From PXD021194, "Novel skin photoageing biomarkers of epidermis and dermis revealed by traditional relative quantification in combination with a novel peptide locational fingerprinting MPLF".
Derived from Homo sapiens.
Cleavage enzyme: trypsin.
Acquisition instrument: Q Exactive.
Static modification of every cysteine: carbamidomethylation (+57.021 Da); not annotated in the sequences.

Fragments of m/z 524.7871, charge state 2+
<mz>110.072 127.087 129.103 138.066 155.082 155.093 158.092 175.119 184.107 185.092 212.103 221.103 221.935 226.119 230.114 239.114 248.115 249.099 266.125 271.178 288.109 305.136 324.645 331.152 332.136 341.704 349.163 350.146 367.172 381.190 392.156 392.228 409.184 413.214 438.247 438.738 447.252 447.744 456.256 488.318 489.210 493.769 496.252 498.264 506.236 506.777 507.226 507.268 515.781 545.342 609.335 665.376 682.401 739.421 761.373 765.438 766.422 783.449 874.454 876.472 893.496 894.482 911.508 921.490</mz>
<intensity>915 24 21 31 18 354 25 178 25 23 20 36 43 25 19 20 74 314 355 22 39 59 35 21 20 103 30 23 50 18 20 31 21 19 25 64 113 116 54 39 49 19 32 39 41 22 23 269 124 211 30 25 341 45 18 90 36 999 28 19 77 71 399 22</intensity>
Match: HQTHGSLLR [0.99]
Cleavages seen: 8 of 8
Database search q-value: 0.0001
Source protein: Basement membrane-specific heparan sulfate proteoglycan core protein (HSPG2, P98160)
Taxon: Homo sapiens
Measured neutral mass: 1047.560 Da
Stretches of unproven order: none
What each peak is: 175.119 is y1; 488.318 is y4; 545.342 is y5; 682.401 is y6; 341.704 is y6^2; 783.449 is y7; 392.228 is y7^2; 911.508 is y8; 456.256 is y8^2; 266.125 is b2; 367.172 is b3; 324.645 is b6^2; 761.373 is b7; 381.190 is b7^2; 874.454 is b8; 158.092 is y1-17; 271.178 is y2-17; 665.376 is y6-17; 765.438 is y7-18; 766.422 is y7-17; 893.496 is y8-18; 894.482 is y8-17; 447.252 is y8-18^2; 447.744 is y8-17^2; 248.115 is b2-18; 249.099 is b2-17; 349.163 is b3-18; 350.146 is b3-17; 515.781 is prec-18^2; 212.103 is internal QT-18; 221.103 is internal TH-18; 230.114 is internal QT; 239.114 is internal TH; 110.072 is imm. H